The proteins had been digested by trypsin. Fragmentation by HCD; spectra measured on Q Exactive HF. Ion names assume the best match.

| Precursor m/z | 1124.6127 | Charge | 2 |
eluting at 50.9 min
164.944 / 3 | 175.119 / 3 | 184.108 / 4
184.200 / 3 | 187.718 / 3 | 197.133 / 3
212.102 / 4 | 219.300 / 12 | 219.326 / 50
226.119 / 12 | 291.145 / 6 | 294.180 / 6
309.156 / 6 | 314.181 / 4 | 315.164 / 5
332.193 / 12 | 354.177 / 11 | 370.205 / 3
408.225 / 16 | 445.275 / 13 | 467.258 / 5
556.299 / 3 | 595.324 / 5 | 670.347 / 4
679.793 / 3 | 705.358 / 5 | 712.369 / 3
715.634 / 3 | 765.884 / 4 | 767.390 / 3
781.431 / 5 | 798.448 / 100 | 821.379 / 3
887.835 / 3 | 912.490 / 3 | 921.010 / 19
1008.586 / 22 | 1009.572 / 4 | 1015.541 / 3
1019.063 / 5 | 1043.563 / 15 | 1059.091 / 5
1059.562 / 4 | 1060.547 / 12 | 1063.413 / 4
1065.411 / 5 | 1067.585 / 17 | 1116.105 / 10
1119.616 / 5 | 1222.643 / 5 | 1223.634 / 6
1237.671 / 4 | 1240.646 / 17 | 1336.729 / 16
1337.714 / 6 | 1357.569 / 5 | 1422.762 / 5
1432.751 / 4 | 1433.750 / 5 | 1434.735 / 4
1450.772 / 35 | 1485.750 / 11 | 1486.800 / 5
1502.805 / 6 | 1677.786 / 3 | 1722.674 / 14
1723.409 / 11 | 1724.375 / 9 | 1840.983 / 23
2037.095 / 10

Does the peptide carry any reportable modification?
No.

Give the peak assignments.
332.193 y3 +QGK; 445.275 y4 +L; 798.448 y7 +PQQ; 1008.586 y9 +PI; 1237.671 y11 +TQ; 1502.805 y13 +HQ; 1840.983 y16 +PQL; 921.010 y16^2; 2037.095 y18 +PV; 1019.063 y18^2; 1067.585 y19^2 +P; 212.102 b2 +NP; 309.156 b3 +P; 408.225 b4 +V; 1240.646 b11; 1337.714 b12 +P; 1450.772 b13 +I; 314.181 y3-H2O; 315.164 y3-NH3; 556.299 y5-NH3; 781.431 y7-NH3; 1119.616 y10-NH3; 912.490 y16-NH3^2; 1059.091 y19-NH3^2; 291.145 b3-H2O; 1222.643 b11-H2O; 1223.634 b11-NH3; 1432.751 b13-H2O; 1433.750 b13-NH3; 184.108 a2; 1116.105 precursor-NH3^2; 226.119 PQ internal; 294.180 PPV internal; 354.177 PQQ internal; 370.205 QQL internal; 467.258 IPQQ internal

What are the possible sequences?
1. NPPVPQLHQTQPIPQQLQGK: 99%

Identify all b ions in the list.
b2, b3, b4, b11, b12 and b13.

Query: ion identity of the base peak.
Ion: y7. m/z: 798.448. Corresponds to the last 7 residues (PQQLQGK), charge 1+.

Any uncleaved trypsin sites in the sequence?
No, none.

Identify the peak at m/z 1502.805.
The ion observed at m/z 1502.805 is y13. It represents the last 13 residues (HQTQPIPQQLQGK), charge 1+.